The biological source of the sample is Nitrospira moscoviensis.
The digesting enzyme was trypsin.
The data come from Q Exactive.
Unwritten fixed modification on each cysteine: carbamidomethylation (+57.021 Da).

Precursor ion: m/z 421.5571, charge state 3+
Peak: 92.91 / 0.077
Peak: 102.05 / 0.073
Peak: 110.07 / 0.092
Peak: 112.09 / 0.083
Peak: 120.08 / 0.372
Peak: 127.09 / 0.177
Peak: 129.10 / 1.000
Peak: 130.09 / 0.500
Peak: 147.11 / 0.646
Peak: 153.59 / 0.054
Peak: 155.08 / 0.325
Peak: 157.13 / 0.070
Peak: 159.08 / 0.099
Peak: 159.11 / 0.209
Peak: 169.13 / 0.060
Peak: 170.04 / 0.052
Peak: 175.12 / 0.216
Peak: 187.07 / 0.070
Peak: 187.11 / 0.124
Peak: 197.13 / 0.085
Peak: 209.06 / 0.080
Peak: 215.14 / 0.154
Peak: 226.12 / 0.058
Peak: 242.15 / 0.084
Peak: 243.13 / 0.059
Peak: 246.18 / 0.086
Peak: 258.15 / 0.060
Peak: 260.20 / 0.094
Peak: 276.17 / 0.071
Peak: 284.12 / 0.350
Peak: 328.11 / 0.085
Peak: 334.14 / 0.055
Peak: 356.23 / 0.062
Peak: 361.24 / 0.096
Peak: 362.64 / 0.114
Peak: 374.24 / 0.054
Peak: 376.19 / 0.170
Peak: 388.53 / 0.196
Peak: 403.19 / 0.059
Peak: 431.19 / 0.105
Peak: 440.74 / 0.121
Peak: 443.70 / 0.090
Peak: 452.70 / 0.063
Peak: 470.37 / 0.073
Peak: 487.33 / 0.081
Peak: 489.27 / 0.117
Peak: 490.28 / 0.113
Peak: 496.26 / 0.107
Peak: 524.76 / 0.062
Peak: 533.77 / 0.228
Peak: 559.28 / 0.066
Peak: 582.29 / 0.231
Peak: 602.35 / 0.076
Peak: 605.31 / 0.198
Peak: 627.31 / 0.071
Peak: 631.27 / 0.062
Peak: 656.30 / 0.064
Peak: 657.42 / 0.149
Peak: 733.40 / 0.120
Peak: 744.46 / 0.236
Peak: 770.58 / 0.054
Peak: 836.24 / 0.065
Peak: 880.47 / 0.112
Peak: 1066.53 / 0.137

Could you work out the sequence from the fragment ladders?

In neutral form, the 3+ precursor at m/z 421.5571 has a mass of 1261.649 Da.

y series (read from the C-terminus; start 19.018, water plus a proton):
y1 147.11: +128.09 = K
y2 260.20: +113.09 = L/I
y3 361.24: +101.04 = T
y4 490.28: +129.04 = E
y5 605.31: +115.03 = D
y6 733.40: +128.09 = K
y7 880.47: +147.07 = F
y? 1066.53: +186.06 = a gap, perhaps W, or A + D, or E + G
Step from the final y ion to the whole peptide (MH+): 196.13 = a gap, perhaps P + V

These steps get as far as [gap 196.13][gap 186.06]FKDETLK, leaving the gaps open. L stands for leucine or isoleucine, which have the same mass.

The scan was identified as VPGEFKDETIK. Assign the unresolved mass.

VP weighs 196.121, for the gap of 196.13.
GE weighs 186.064, for the gap of 186.06.
The peptide's calculated mass is 1261.655 Da.

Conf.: 99%
Peak identities: y1 = 147.11; y2 = 260.20; y3 = 361.24; y4 = 490.28; y5 = 605.31; y6 = 733.40; y7 = 880.47; y7^2+ = 440.74; y9 = 1066.53; y9^2+ = 533.77; y10^2+ = 582.29; y10^3+ = 388.53; b2 = 197.13; y1-H2O = 129.10; y1-NH3 = 130.09; y8-H2O^2+ = 496.26; y9-H2O^2+ = 524.76; a2 = 169.13; int. PGE = 284.12; int. GEF = 334.14; imm. E = 102.05; imm. F = 120.08